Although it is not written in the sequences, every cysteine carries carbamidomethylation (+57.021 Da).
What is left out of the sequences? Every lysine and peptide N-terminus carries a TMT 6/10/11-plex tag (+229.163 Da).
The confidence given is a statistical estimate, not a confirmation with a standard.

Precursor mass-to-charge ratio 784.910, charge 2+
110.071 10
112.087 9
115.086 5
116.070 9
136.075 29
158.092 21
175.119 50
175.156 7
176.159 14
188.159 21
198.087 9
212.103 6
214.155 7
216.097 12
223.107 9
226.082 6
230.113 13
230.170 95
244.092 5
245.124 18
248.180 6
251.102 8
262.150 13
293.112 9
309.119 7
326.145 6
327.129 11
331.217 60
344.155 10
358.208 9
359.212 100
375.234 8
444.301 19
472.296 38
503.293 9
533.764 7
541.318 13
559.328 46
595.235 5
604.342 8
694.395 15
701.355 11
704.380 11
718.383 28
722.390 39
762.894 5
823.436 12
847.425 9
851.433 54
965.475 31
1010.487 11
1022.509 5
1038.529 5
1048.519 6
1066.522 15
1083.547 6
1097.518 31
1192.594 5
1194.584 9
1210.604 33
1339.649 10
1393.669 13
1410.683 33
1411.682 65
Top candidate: EISYENTQISR (99%)
Elemental formula: C64[13C]4H110N17[15N]O24
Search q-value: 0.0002
Protein match: UDP-glucose:glycoprotein glucosyltransferase 1 (UGGT1, Q9NYU2)
Location: 802-812
Precursor neutral mass: 1567.805 Da
Residues whose order the peaks leave open: none
Peak identities: 359.212 = b1 | 230.170 = tag ion | 331.217 = a1 | 851.433 = b5 | 175.119 = y1 | 559.328 = b3 | 722.390 = b4 | 472.296 = b2 | 1210.604 = y10 | 1097.518 = y9 | 965.475 = b6 | 136.075 = Imm-Y | 718.383 = y6 | 158.092 = y1-NH3 | 444.301 = a2 | 245.124 = y2-NH3 | 1066.522 = b7 | 694.395 = a4 | 541.318 = b3-H2O | 262.150 = y2 | 230.113 = internal-TQ | 216.097 = internal-NT | 823.436 = a5 | 704.380 = b4-H2O | 1010.487 = y8 | 701.355 = y6-NH3 | 344.155 = internal-NTQ | 223.107 = internal-SY-CO | 503.293 = y4 | 847.425 = y7 | 358.208 = y3-NH3 | 293.112 = internal-YE | 112.087 = Imm-R-NH3 | 198.087 = internal-NT-H2O | 1194.584 = b8 | 604.342 = y5 | 375.234 = y3 | 251.102 = internal-SY | 226.082 = internal-EN-H2O | 1048.519 = b7-H2O | 212.103 = internal-TQ-H2O | 326.145 = internal-NTQ-H2O | 1192.594 = y10-H2O | 244.092 = internal-EN | 1038.529 = a7

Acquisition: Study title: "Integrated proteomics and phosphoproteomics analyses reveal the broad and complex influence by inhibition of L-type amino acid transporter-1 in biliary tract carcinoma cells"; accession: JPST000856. Origin (species): Homo sapiens. Sample details: strain: KKU-213; material: biliary tract cancer cells; extract: whole proteome. enzyme=trypsin. The instrument in this experiment was Q Exactive.